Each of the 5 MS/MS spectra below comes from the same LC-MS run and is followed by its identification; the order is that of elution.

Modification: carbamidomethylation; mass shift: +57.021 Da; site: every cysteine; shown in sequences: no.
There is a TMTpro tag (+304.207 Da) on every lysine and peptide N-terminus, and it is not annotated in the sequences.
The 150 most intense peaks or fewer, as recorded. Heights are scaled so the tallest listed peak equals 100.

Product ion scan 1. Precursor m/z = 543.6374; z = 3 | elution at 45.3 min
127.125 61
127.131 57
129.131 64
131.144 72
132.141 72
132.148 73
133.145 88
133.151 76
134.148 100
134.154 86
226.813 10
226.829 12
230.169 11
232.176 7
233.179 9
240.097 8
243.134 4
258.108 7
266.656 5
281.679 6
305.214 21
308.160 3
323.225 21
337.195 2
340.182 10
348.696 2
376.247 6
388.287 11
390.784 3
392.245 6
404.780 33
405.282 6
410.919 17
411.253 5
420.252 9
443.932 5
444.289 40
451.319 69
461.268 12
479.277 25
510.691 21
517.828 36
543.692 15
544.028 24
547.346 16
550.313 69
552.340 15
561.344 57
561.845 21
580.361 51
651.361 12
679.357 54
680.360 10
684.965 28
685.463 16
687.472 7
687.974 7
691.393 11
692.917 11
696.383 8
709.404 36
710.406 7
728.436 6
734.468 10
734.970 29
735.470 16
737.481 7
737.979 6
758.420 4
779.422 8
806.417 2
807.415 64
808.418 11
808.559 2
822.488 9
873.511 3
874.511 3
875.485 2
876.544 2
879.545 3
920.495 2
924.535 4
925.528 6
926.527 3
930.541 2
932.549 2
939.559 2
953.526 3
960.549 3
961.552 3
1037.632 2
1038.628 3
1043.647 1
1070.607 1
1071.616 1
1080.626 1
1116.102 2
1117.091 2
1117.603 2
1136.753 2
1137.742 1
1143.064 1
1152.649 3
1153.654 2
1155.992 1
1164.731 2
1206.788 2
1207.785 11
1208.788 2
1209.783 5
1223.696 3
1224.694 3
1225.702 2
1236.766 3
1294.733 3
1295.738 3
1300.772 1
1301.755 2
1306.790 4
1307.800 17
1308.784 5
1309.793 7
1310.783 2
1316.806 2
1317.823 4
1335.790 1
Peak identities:
| m/z | ion |
|---|---|
| 451.32 | y1 +K |
| 580.36 | y2 +E |
| 709.40 | y3 +E |
| 822.49 | y4 +L |
| 392.25 | b1 +S |
| 479.28 | b2 +S |
| 550.31 | b3 +A |
| 679.36 | b4 +E |
| 807.42 | b5 +Q |
| 920.50 | b6 +L |
| 281.68 | y2-H2O^2 |
| 691.39 | y3-H2O |
| 461.27 | b2-H2O |
| 651.36 | a4 |
| 779.42 | a5 |
| 305.21 | cleaved tag |
| 127.13 | reporter |
| 127.13 | reporter |
| 129.13 | reporter |
| 131.14 | reporter |
| 132.14 | reporter |
| 132.15 | reporter |
| 133.15 | reporter |
| 133.15 | reporter |
| 134.15 | reporter |
| 134.15 | reporter |
| 680.36 | b4 iso1 |
| 710.41 | y3 iso1 |
| 808.42 | b5 iso1 |
What it could be:
#1 SSAEQLEEK (0.99)
Molecular formula: C57[13C]14H119N13[15N]4O25 | Calculated mass: 1627.8914 Da | Mass error: -0.6 ppm | Bond coverage: 8 of 8 | Measured neutral mass: 1627.890 Da

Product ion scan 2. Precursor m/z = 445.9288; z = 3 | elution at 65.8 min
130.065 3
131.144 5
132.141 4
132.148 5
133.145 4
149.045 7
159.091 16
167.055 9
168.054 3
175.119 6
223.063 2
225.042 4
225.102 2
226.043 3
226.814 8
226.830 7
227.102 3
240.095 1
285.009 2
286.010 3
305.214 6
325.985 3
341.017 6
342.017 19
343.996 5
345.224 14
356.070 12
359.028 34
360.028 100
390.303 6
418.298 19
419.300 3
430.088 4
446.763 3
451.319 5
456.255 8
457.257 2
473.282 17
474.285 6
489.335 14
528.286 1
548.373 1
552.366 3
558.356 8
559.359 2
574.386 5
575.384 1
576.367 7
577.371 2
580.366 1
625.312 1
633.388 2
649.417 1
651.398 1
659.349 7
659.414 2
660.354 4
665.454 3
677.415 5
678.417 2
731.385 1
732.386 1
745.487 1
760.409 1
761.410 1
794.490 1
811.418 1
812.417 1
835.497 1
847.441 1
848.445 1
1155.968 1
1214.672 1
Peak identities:
| m/z | ion |
|---|---|
| 175.12 | y1 +R |
| 345.22 | y3 +GI |
| 473.28 | y4 +Q |
| 760.41 | y6 +TW |
| 847.44 | y7 +S |
| 418.30 | b1 +L |
| 489.34 | b2 +A |
| 576.37 | b3 +S |
| 677.42 | b4 +T |
| 456.26 | y4-NH3 |
| 558.36 | b3-H2O |
| 390.30 | a1 |
| 548.37 | a3 |
| 649.42 | a4 |
| 159.09 | immonium W |
| 305.21 | cleaved tag |
| 131.14 | reporter |
| 132.14 | reporter |
| 132.15 | reporter |
| 133.15 | reporter |
| 419.30 | b1 iso1 |
| 457.26 | y4-NH3 iso1 |
| 474.29 | y4 iso1 |
| 559.36 | b3-H2O iso1 |
| 577.37 | b3 iso1 |
| 678.42 | b4 iso1 |
| 761.41 | y6 iso1 |
| 848.45 | y7 iso1 |
What it could be:
#1 LASTWQGIR (0.99)
Molecular formula: C54[13C]7H99N15[15N]2O16 | Calculated mass: 1334.7631 Da | Mass error: +1.1 ppm | Bond coverage: 7 of 8 | Measured neutral mass: 1334.765 Da

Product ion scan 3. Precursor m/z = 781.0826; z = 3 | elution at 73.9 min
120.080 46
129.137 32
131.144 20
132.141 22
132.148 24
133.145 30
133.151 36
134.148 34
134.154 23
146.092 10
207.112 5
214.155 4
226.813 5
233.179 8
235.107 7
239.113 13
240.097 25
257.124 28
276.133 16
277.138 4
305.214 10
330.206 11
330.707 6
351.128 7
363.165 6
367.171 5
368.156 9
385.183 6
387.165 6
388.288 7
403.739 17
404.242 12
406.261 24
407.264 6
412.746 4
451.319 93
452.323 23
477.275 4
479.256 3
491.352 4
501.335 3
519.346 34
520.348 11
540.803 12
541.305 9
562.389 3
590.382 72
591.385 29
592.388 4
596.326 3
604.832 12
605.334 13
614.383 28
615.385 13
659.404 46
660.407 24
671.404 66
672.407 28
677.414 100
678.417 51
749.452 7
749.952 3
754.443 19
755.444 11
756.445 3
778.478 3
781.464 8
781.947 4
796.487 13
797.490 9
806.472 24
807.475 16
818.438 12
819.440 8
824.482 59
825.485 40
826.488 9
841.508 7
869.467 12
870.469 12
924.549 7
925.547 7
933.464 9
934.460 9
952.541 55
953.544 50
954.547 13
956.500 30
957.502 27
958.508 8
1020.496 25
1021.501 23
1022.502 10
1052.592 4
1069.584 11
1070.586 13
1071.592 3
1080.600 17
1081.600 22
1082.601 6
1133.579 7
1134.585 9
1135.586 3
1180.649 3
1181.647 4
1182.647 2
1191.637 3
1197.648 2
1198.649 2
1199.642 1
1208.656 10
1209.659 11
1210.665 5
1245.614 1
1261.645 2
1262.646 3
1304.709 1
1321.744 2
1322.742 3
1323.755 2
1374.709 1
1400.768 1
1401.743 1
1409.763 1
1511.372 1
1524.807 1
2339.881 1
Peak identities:
| m/z | ion |
|---|---|
| 451.32 | y1 +K |
| 614.38 | y2 +Y |
| 671.40 | y3 +G |
| 818.44 | y4 +M[Oxidation] |
| 933.46 | y5 +D |
| 1020.50 | y6 +S |
| 1133.58 | y7 +L |
| 1261.65 | y8 +Q |
| 406.26 | b1 +T |
| 519.35 | b2 +I |
| 590.38 | b3 +A |
| 677.41 | b4 +S |
| 824.48 | b5 +F |
| 952.54 | b6 +Q |
| 1080.60 | b7 +Q |
| 1208.66 | b8 +Q |
| 1321.74 | b9 +L |
| 754.44 | y4-CH4SO |
| 869.47 | y5-CH4SO |
| 956.50 | y6-CH4SO |
| 1069.58 | y7-CH4SO |
| 1197.65 | y8-CH4SO |
| 501.34 | b2-H2O |
| 659.40 | b4-H2O |
| 806.47 | b5-H2O |
| 1191.64 | b8-NH3 |
| 1304.71 | b9-NH3 |
| 491.35 | a2 |
| 562.39 | a3 |
| 796.49 | a5 |
| 924.55 | a6 |
| 207.11 | int SF-CO |
| 235.11 | int SF |
| 257.12 | int QQ |
| 276.13 | int FQ |
| 363.17 | int SFQ |
| 385.18 | int QQQ |
| 120.08 | immonium F |
| 305.21 | cleaved tag |
| 129.14 | reporter |
| 131.14 | reporter |
| 132.14 | reporter |
| 132.15 | reporter |
| 133.15 | reporter |
| 133.15 | reporter |
| 134.15 | reporter |
| 134.15 | reporter |
| 277.14 | int FQ iso1 |
| 407.26 | b1 iso1 |
| 452.32 | y1 iso1 |
| 520.35 | b2 iso1 |
| 591.39 | b3 iso1 |
| 592.39 | b3 iso2 |
| 615.39 | y2 iso1 |
| 660.41 | b4-H2O iso1 |
| 672.41 | y3 iso1 |
| 678.42 | b4 iso1 |
| 755.44 | y4-CH4SO iso1 |
| 756.45 | y4-CH4SO iso2 |
| 797.49 | a5 iso1 |
| 807.48 | b5-H2O iso1 |
| 819.44 | y4 iso1 |
| 825.49 | b5 iso1 |
| 826.49 | b5 iso2 |
| 870.47 | y5-CH4SO iso1 |
| 925.55 | a6 iso1 |
| 934.46 | y5 iso1 |
| 953.54 | b6 iso1 |
| 954.55 | b6 iso2 |
| 957.50 | y6-CH4SO iso1 |
| 958.51 | y6-CH4SO iso2 |
| 1021.50 | y6 iso1 |
| 1022.50 | y6 iso2 |
| 1070.59 | y7-CH4SO iso1 |
| 1071.59 | y7-CH4SO iso2 |
| 1081.60 | b7 iso1 |
| 1082.60 | b7 iso2 |
| 1134.59 | y7 iso1 |
| 1135.59 | y7 iso2 |
| 1198.65 | y8-CH4SO iso1 |
| 1209.66 | b8 iso1 |
| 1210.67 | b8 iso2 |
| 1322.74 | b9 iso1 |
| 1323.76 | b9 iso2 |
What it could be:
#1 TIASFQQQLSDM[Oxidation]GYK (0.99)
Molecular formula: C91[13C]14H167N21[15N]4O32S | Calculated mass: 2340.2281 Da | Mass error: -0.9 ppm | Bond coverage: 14 of 14 | Measured neutral mass: 2340.226 Da

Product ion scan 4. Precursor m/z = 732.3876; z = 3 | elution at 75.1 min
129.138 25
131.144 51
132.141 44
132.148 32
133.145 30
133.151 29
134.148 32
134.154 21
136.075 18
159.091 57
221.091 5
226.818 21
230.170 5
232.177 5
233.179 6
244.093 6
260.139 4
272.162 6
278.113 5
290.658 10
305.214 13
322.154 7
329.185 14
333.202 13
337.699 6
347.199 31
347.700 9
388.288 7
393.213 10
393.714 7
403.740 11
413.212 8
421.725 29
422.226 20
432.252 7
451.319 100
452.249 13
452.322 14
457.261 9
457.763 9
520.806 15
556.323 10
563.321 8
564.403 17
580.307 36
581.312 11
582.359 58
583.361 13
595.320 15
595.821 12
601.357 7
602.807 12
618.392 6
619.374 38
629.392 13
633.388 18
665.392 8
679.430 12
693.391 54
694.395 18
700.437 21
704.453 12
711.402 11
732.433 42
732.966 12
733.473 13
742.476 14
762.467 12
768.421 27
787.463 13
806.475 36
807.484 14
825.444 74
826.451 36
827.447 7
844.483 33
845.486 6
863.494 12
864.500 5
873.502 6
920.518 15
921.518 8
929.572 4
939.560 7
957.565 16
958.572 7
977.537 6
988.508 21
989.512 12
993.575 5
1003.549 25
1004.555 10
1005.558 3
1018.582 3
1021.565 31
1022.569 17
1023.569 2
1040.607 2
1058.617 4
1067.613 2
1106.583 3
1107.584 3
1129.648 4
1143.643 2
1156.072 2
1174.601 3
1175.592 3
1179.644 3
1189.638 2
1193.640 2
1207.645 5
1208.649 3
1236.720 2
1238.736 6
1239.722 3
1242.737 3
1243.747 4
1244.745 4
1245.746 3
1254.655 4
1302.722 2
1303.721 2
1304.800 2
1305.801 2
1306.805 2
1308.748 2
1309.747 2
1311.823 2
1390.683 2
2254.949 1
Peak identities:
| m/z | ion |
|---|---|
| 451.32 | y1 +K |
| 582.36 | y2 +M |
| 711.40 | y3 +E |
| 768.42 | y4 +G |
| 825.44 | y5 +G |
| 988.51 | y6 +Y |
| 452.25 | b1 +M[Oxidation] |
| 580.31 | b2 +Q |
| 693.39 | b3 +L |
| 806.48 | b4 +I |
| 863.49 | b5 +G |
| 920.52 | b6 +G |
| 1021.57 | b7 +T |
| 1207.65 | b8 +W |
| 347.20 | y3-H2O^2 |
| 629.39 | b3-CH4SO |
| 742.48 | b4-CH4SO |
| 1003.55 | b7-H2O |
| 1143.64 | b8-CH4SO |
| 1189.64 | b8-H2O |
| 665.39 | a3 |
| 993.58 | a7 |
| 1179.64 | a8 |
| 221.09 | int YG |
| 244.09 | int GGE |
| 278.11 | int YGG |
| 136.08 | immonium Y |
| 159.09 | immonium W |
| 305.21 | cleaved tag |
| 129.14 | reporter |
| 131.14 | reporter |
| 132.14 | reporter |
| 132.15 | reporter |
| 133.15 | reporter |
| 133.15 | reporter |
| 134.15 | reporter |
| 134.15 | reporter |
| 347.70 | y3-H2O^2 iso1 |
| 452.32 | y1 iso1 |
| 581.31 | b2 iso1 |
| 583.36 | y2 iso1 |
| 694.40 | b3 iso1 |
| 807.48 | b4 iso1 |
| 826.45 | y5 iso1 |
| 827.45 | y5 iso2 |
| 864.50 | b5 iso1 |
| 921.52 | b6 iso1 |
| 989.51 | y6 iso1 |
| 1004.56 | b7-H2O iso1 |
| 1005.56 | b7-H2O iso2 |
| 1022.57 | b7 iso1 |
| 1023.57 | b7 iso2 |
| 1208.65 | b8 iso1 |
What it could be:
#1 M[Oxidation]QLIGGTWYGGEMK (0.99)
Molecular formula: C86[13C]14H157N19[15N]4O27S2 | Calculated mass: 2194.1412 Da | Mass error: -0.1 ppm | Bond coverage: 13 of 13 | Measured neutral mass: 2194.141 Da
Likely co-fragmented peptide: VAGSPAGITALQM[Oxidation]DIK, charge 3, m/z 732.76; its peaks: y2 564.40, b4 619.37, y3 679.43, b6 787.46, b7 844.48, b8 957.57, b9 1058.62, y6 1067.61, b10 1129.65, b11 1242.74

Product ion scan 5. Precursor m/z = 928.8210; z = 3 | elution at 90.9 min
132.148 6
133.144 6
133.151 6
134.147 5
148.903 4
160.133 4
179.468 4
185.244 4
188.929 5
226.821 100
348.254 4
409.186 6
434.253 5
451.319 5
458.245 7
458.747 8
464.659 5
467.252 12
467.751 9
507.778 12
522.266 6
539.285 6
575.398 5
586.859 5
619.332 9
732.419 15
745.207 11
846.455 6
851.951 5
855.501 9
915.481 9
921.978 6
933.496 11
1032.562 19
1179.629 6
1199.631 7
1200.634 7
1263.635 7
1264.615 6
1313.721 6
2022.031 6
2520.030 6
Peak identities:
| m/z | ion |
|---|---|
| 409.19 | y3 +SM[Oxidation]R |
| 522.27 | y4 +L |
| 1263.64 | y11 |
| 434.25 | b1 +E |
| 619.33 | b3 +QG |
| 732.42 | b4 +I |
| 846.46 | b5 +N |
| 933.50 | b6 +S |
| 1032.56 | b7 +V |
| 1179.63 | b8 +F |
| 855.50 | y8-CH4SO |
| 1199.63 | y11-CH4SO |
| 915.48 | b6-H2O |
| 132.15 | reporter |
| 133.14 | reporter |
| 133.15 | reporter |
| 134.15 | reporter |
| 1200.63 | y11-CH4SO iso1 |
What it could be:
#1 EQGINSVFTQLSEQGIQVLSM[Oxidation]R (0.90)
Molecular formula: C113[13C]7H199N31[15N]2O40S | Calculated mass: 2783.4448 Da | Mass error: -1.3 ppm | Bond coverage: 10 of 21 | Measured neutral mass: 2783.441 Da

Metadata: Enzyme used for proteolysis: trypsin. The measurements were made on Orbitrap Fusion Lumos.